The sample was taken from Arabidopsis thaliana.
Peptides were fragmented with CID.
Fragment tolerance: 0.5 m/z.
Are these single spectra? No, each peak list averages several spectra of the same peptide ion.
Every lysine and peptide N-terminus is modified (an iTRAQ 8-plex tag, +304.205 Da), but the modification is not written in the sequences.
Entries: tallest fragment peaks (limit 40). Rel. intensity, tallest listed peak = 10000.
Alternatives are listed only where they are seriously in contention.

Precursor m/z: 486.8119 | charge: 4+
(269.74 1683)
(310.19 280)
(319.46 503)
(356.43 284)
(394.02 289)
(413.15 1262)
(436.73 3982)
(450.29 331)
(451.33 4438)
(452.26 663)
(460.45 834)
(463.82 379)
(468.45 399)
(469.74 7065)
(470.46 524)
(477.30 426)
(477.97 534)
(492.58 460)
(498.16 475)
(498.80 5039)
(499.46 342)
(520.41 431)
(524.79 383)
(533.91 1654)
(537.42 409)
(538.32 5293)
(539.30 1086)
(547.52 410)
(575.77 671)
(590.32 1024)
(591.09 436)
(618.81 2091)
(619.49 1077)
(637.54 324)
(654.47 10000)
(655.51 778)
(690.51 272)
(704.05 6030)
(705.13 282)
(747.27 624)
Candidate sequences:
#1 KDTIIGAVSK | very strong
Chemical formula: C66[13C]21H154N21[15N]3O24; Theoretical neutral mass: 1943.2183 Da; Intensity explained: 55%; Bonds covered: 6 of 9; Species: Arabidopsis thaliana
Assigned peaks:
654.47,b7^2
704.05,b8^2
538.32,y2
451.33,y1
618.81,b6^2
269.74,y2^2
533.91,b4^2
539.30,y2 iso1
590.32,b5^2
452.26,y1 iso1
520.41,y2-H2O
637.54,y3
690.51,y4-H2O